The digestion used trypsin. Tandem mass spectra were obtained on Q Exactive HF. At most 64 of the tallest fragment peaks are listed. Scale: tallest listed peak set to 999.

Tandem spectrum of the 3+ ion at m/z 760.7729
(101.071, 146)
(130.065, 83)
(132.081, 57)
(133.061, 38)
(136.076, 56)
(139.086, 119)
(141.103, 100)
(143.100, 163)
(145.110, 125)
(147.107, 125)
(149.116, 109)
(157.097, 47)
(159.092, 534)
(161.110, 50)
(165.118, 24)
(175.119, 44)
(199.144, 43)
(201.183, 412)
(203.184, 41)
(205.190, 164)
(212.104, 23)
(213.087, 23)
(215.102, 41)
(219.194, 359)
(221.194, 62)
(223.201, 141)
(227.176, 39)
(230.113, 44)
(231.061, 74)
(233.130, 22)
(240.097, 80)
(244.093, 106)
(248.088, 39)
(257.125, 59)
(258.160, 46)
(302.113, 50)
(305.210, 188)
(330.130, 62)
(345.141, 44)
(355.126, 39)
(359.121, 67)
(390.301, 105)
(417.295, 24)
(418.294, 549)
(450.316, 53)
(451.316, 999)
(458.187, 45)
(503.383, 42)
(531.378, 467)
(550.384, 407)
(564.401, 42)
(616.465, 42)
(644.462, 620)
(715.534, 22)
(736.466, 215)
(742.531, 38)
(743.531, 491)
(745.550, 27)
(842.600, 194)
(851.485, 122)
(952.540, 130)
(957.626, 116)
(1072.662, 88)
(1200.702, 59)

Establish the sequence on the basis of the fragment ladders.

Taking the precursor at m/z 760.7729 with its charge of 3+, we get a neutral mass of 2279.297 Da.

y series, read from the C-terminus, beginning at water plus a proton (19.018):
y1 451.316: +432.298 = K(+304.21)
y2 550.384: +99.068 = V
y3 736.466: +186.082 = W
y4 851.485: +115.019 = D
y5 952.540: +101.055 = T
Interval from the last y ion to the full peptide (MH+): 1327.76 = a gap, left open

b series, N-terminal residue first, counted from a proton (1.007):
b1 418.294: +417.287 = L/I with the terminal +304.21
b2 531.378: +113.084 = L/I
b3 644.462: +113.084 = L/I
b4 743.531: +99.069 = V
b5 842.600: +99.069 = V
b6 957.626: +115.026 = D
b7 1072.662: +115.036 = D
b8 1200.702: +128.040 = Q

From b 1200.702, y 952.540 and the neutral mass: 128.07 = Q

The assignment is [iTRAQ8plex]-ILLVVDDQQTDWVK[iTRAQ8plex], and calculation gives its mass as 2279.299 Da. Telling L from I takes more than these masses.

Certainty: 0.99
Assignments:
immonium Q	101.071
immonium W	159.092
int. VV	199.144
int. QT-H2O	212.104
int. VD	215.102
int. LL	227.176
int. QT	230.113
int. DD	231.061
int. DQ	244.093
int. QQ	257.125
int. DW	302.113
cleaved tag	305.210
int. VDD	330.130
int. QTD	345.141
int. DDQ	359.121
a1	390.301
b1	418.294
y1	451.316
int. VDDQ	458.187
a2	503.383
b2	531.378
y2	550.384
a3	616.465
b3	644.462
a4	715.534
y3	736.466
b4	743.531
b5	842.600
y4	851.485
y5	952.540
b6	957.626
b7	1072.662
b8	1200.702